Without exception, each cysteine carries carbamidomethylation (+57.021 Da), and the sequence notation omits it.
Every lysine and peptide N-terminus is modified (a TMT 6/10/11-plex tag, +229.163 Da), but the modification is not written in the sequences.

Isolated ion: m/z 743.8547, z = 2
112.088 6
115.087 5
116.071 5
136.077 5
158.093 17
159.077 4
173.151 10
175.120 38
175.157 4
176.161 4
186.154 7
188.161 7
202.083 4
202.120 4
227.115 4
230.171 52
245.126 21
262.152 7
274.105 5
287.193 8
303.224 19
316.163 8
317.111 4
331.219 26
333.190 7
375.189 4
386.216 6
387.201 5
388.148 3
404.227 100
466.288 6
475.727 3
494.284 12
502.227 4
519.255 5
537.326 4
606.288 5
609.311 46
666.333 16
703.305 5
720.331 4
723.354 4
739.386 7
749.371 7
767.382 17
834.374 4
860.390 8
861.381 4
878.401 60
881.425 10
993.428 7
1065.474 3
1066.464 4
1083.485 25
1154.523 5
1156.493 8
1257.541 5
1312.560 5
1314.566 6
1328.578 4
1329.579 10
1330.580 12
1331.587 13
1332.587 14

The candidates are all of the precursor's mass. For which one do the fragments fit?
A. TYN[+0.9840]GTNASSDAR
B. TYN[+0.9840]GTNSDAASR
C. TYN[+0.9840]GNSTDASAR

Candidate B. The number of matched b and y ions is 13 for A, 18 for B and 14 for C.

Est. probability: 0.99
What each peak is: 112.088 imm(R-NH3) | 136.077 imm(Y) | 158.093 y1-NH3 | 159.077 int. GT | 175.120 y1 | 202.083 int. NS | 230.171 whole tag | 245.126 y2-NH3 | 262.152 y2 | 274.105 int. N[+0.9840]GT | 303.224 a1 | 316.163 y3-NH3 | 317.111 int. NSD | 331.219 b1 | 333.190 y3 | 386.216 y4-H2O | 387.201 y4-NH3 | 388.148 int. N[+0.9840]GTN | 404.227 y4 | 466.288 a2 | 494.284 b2 | 502.227 y5-NH3 | 519.255 y5 | 606.288 y6 | 609.311 b3 | 666.333 b4 | 703.305 y7-NH3 | 720.331 y7 | 739.386 a5 | 749.371 b5-H2O | 767.382 b5 | 860.390 y9-H2O | 861.381 y9-NH3 | 878.401 y9 | 881.425 b6 | 993.428 y10 | 1065.474 b8-H2O | 1066.464 b8-NH3 | 1083.485 b8 | 1154.523 b9 | 1156.493 y11